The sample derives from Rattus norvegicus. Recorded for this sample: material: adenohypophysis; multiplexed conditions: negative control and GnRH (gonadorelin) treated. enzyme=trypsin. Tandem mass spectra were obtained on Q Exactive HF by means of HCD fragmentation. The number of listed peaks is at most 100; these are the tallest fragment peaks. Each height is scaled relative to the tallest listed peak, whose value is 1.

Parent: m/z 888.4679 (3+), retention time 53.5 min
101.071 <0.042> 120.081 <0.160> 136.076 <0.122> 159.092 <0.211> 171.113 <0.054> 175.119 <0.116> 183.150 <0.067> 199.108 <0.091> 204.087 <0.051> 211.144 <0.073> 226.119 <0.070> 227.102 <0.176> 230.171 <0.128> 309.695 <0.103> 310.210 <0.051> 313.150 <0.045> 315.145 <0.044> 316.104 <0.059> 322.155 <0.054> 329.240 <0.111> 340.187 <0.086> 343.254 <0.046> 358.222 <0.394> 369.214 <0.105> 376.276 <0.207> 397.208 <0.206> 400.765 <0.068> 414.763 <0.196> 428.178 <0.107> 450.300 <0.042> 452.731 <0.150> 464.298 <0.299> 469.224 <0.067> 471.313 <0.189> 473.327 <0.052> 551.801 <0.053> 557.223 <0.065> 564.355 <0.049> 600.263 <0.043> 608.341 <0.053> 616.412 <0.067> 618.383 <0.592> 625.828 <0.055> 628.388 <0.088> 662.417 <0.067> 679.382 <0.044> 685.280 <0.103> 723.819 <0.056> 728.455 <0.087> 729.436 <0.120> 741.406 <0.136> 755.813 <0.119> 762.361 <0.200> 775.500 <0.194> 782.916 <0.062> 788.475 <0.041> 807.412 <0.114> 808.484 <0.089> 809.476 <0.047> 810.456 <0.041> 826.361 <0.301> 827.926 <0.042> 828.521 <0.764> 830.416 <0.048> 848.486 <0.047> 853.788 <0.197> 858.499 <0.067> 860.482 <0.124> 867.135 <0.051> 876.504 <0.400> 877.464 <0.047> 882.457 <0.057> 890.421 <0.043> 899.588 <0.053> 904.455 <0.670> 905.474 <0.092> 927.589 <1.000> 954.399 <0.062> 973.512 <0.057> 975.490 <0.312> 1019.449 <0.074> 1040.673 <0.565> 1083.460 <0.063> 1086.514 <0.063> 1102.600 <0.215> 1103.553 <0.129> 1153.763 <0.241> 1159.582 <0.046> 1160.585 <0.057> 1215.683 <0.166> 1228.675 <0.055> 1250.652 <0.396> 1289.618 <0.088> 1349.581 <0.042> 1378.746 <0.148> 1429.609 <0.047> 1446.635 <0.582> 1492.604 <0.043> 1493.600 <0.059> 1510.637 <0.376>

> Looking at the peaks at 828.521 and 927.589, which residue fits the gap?
The match is valine (V): gap 99.068, residue mass 99.068.

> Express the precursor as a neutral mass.
2662.382 Da = 3 × (m/z − 1.00728).

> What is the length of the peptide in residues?
Number of residues: 20.

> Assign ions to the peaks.
175.119 -> y1+ +R, 322.155 -> y2+ +M[+15.9949], 469.224 -> y3+ +F, 600.263 -> y4+ +M, 826.361 -> y6+ +PE, 1083.460 -> y8+ +EQ, 1510.637 -> y12+, 755.813 -> y12++, 471.313 -> b2+ +[+229.1629]-QI, 618.383 -> b3+ +F, 828.521 -> b5+ +PI, 927.589 -> b6+ +V, 1040.673 -> b7+ +I, 1153.763 -> b8+ +I, 762.361 -> y6-CH4SO+, 890.421 -> y7-CH4SO+, 1349.581 -> y11-CH4SO+, 1446.635 -> y12-CH4SO+, 1493.600 -> y12-NH3+, 723.819 -> y12-CH4SO++, 899.588 -> a6+, 867.135 -> prec-CH4SO+++, 882.457 -> prec-H2O+++, 313.150 -> internal PTN, 428.178 -> internal PTND, 557.223 -> internal PTNDE, 685.280 -> internal PTNDEQ, 101.071 -> immonium Q, 120.081 -> immonium F, 230.171 -> cleaved tag

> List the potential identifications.
[+229.1629]-QIFPIVIIPTNDEQPEMFM[+15.9949]R [95%]

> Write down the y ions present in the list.
y1, y2, y3, y4, y6, y8 and y12.

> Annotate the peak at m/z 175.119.
Peak at m/z 175.119, assigned y1+: the last residue (R), charge 1+.

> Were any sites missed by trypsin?
None present.

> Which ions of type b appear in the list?
b2, b3, b5, b6, b7 and b8.